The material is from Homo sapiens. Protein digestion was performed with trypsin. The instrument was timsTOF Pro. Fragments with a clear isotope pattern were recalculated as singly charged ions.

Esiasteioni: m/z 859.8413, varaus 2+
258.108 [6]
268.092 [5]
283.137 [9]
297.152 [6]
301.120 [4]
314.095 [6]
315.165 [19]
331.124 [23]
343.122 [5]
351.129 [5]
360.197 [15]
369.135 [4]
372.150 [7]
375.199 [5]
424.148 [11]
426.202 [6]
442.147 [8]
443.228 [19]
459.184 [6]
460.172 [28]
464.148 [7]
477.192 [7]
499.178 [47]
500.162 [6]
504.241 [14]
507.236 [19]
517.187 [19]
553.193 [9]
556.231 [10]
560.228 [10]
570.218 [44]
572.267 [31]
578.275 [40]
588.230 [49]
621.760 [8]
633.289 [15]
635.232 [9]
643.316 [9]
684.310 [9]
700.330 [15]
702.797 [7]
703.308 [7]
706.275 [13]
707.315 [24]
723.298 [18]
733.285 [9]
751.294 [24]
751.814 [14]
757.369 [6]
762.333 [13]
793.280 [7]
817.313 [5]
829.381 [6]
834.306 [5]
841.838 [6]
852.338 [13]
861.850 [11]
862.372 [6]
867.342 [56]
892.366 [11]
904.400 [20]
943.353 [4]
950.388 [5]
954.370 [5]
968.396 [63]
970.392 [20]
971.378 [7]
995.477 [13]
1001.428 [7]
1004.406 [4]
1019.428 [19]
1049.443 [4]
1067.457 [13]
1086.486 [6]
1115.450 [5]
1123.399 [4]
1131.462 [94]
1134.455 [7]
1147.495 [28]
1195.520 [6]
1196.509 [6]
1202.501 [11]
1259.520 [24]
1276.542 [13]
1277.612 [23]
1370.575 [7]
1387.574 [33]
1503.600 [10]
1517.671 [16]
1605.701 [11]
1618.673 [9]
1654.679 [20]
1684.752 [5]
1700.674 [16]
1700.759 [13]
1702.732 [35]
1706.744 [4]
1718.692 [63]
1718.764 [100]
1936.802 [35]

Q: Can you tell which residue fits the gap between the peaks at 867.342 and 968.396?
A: The match is threonine (T): gap 101.054, residue mass 101.048.

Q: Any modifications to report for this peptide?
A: Yes. Present: carbamidomethylation on C9 and oxidation on M12.

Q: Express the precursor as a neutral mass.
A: From (m/z − 1.00728) × 2 we get 1717.668 Da.

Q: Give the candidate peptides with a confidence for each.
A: ESDQGAYTC[Carbamidomethyl]EAM[Oxidation]NAR, probability 99%

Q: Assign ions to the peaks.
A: {"1131.462": "y9", "968.396": "y8", "1718.692": "parent", "867.342": "y7", "588.230": "b6", "499.178": "b5-H2O", "570.218": "b6-H2O", "578.275": "y5", "1387.574": "y12", "460.172": "b4", "1259.520": "y11", "707.315": "y6", "751.294": "b7", "331.124": "int(SDQ)", "904.400": "y8-CH4SO", "507.236": "y4", "517.187": "b5", "723.298": "a7", "360.197": "y3", "751.814": "y13++", "1067.457": "y9-CH4SO", "852.338": "b8", "1202.501": "y10", "733.285": "b7-H2O", "643.316": "y6-CH4SO", "621.760": "y11-NH3++", "372.150": "int(DQGA)", "314.095": "b3-H2O", "1195.520": "y11-CH4SO", "500.162": "b5-NH3", "950.388": "y8-H2O", "1123.399": "b10-H2O"}

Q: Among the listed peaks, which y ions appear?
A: y3, y4, y5, y6, y7, y8, y9, y10, y11, y12 and y13.